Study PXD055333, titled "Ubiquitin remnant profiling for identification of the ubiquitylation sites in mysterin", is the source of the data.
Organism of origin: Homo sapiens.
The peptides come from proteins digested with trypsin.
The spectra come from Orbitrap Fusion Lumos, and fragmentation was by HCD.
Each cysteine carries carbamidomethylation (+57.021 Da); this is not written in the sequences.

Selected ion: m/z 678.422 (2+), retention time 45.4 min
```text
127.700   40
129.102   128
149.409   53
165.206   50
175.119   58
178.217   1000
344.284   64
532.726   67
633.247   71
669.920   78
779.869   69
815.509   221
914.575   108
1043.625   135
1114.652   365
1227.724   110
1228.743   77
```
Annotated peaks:
175.119: y1 +R
815.509: y6
914.575: y7 +V
1043.625: y8 +E
1114.652: y9 +A
1227.724: y10 +L
669.920: prec-NH3++
Proposed sequence: KLAEVTK[GG]VVVR (very high, 99%)
Theoretical neutral mass: 1354.8296 Da
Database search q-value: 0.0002
Protein: Ribonucleoside-diphosphate reductase large subunit (RRM1, P23921)
Species: Homo sapiens
Neutral mass: 1354.829 Da
Order not fixed by the main ion series: T6-V10